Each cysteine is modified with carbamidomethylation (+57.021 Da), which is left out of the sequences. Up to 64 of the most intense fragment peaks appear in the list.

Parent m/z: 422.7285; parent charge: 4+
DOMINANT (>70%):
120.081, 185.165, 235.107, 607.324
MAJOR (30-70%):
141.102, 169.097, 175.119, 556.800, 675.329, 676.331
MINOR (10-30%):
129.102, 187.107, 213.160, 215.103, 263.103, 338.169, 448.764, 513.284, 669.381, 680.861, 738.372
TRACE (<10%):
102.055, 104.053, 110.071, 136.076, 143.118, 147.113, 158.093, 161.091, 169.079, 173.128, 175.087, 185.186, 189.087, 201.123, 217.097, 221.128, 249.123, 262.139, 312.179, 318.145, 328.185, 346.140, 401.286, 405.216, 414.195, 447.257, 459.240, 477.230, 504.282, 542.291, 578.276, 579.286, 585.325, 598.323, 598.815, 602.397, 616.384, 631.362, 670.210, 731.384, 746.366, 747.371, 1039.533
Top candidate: IVDFTSEARPIFHR
Conf.: 0.99
Modified residues: none; Theoretical neutral mass: 1686.8842 Da; Precursor mass error: +0.4 ppm; Explained intensity: 63%; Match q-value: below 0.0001; Residues the ladder does not order: I1-V2, A8-R9, P10-I11
Fragment annotation: 235.11: DF-CO internal, 185.17: a2, 607.32: y10 2+, 120.08: imm(F), 556.80: y9 2+, 175.12: y1, 738.37: y12 2+, 448.76: y7 2+, 213.16: b2, 680.86: y11 2+, 263.10: DF internal, 215.10: VD internal, 513.28: y8 2+, 187.11: VD-CO internal, 669.38: y5, 328.19: b3, 110.07: imm(H), 102.06: imm(E), 598.32: y10-H2O 2+, 459.24: y3, 249.12: FT internal, 221.13: FT-CO internal, 504.28: y8-H2O 2+, 312.18: y2, 405.22: y10 3+, 189.09: TS internal, 161.09: TS-CO internal, 598.82: y10-NH3 2+, 158.09: y1-NH3

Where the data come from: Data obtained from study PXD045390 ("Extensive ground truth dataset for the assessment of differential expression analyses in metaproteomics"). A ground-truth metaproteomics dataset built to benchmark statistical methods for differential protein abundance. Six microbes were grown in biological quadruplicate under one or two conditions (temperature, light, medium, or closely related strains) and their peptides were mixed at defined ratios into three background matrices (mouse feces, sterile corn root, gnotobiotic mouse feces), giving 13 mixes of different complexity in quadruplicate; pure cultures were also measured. The proteins underwent trypsin digestion. Acquisition: HCD on Orbitrap Exploris 480.